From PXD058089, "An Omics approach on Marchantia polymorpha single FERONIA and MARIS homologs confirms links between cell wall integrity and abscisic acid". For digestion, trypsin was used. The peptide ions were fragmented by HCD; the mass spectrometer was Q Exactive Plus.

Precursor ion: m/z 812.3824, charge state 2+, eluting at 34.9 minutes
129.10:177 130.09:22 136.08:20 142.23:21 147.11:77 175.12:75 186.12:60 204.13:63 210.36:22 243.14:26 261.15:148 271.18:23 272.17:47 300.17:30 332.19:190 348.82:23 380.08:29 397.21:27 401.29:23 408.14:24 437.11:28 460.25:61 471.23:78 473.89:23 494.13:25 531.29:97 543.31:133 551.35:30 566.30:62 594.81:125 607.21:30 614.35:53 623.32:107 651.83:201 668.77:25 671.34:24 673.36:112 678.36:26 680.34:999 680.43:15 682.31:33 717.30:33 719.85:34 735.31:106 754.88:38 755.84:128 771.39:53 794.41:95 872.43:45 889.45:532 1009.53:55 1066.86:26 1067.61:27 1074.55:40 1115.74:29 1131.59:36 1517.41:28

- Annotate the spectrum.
  - 129.10: y1-H2O
- 130.09: y1-NH3
- 147.11: y1
- 186.12: y2-H2O
- 204.13: y2
- 243.14: y3-H2O
- 261.15: y3
- 300.17: internal GGGK
- 332.19: y4
- 460.25: y5
- 531.29: y6
- 566.30: y12^2+
- 594.81: y13^2+
- 607.21: b8
- 623.32: y14^2+
- 651.83: y15^2+
- 678.36: y7
- 680.34: y16^2+
- 682.31: b15^2+
- 717.30: b9-H2O
- 735.31: b9
- 755.84: y17^2+
- 872.43: y9-NH3
- 889.45: y9
- 1131.59: y12

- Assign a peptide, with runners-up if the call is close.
    LC[+47.9847]GGGGGGKPNFAQAGGK	good